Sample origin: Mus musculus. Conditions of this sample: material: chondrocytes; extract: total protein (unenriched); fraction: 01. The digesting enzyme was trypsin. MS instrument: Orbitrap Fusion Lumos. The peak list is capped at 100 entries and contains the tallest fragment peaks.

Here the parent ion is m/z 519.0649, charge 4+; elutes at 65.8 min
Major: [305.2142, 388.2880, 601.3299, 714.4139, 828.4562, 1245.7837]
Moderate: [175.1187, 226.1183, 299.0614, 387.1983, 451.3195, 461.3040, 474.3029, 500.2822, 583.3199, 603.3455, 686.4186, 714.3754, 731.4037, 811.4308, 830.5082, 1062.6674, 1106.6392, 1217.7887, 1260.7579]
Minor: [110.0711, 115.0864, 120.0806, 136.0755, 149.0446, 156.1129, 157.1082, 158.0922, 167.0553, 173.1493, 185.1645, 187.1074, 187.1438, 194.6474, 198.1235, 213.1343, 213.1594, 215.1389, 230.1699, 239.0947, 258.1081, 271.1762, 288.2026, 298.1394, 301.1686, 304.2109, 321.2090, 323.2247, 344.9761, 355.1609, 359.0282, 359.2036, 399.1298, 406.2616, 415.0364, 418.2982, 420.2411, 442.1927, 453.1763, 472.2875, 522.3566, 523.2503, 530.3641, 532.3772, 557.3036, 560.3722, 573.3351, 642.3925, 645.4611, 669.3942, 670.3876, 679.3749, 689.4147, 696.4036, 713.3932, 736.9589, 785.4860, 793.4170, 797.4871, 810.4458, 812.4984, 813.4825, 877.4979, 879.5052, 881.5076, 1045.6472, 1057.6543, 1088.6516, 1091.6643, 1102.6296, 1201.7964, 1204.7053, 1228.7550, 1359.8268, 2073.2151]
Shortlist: {"RTEITIVK[TMTpro]PQESVLR": "firm"}
Mods: a TMTpro tag on K8
Share of listed intensity explained: 66%
Bonds covered: 11 of 14
Protein match: Septin-9 (Septin9, Q80UG5)
Taxon: Mus musculus
Measured neutral mass: 2072.230 Da
Residues the ladder does not order: R1-E3, S12-V13
Ions assigned: y1 +R at 175.1187 | y2 +L at 288.2026 | y4 +SV at 474.3029 | y5 +E at 603.3455 | y6 +Q at 731.4037 | y7 +P at 828.4562 | y8 +K[TMTpro] at 1260.7579 | y9 +V at 1359.8268 | y10^2 +I at 736.9589 | b3 +RTE at 387.1983 | b4 +I at 500.2822 | b5 +T at 601.3299 | b5^2 at 301.1686 | b6 +I at 714.4139 | b7 +V at 813.4825 | b8 +K[TMTpro] at 1245.7837 | y1-H2O at 157.1082 | y1-NH3 at 158.0922 | y2-NH3 at 271.1762 | y6-H2O at 713.3932 | y6-NH3 at 714.3754 | y7-H2O at 810.4458 | y7-NH3 at 811.4308 | b5-H2O at 583.3199 | b6-H2O at 696.4036 | b8-NH3 at 1228.7550 | a3 at 359.2036 | a4 at 472.2875 | a5 at 573.3351 | a6 at 686.4186 | a7 at 785.4860 | a8 at 1217.7887 | int(IV-CO) at 185.1645 | int(SV) at 187.1074 | int(IT-CO) at 187.1438 | int(PQ-CO) at 198.1235 | int(IV) at 213.1594 | int(IT) at 215.1389 | int(PQ) at 226.1183 | int(QE) at 258.1081 | int(PQE) at 355.1609 | int(PQES) at 442.1927 | int(K[TMTpro]P) at 530.3641 | int(VK[TMTpro]) at 532.3772 | int(IVK[TMTpro]) at 645.4611 | cleaved tag at 305.2142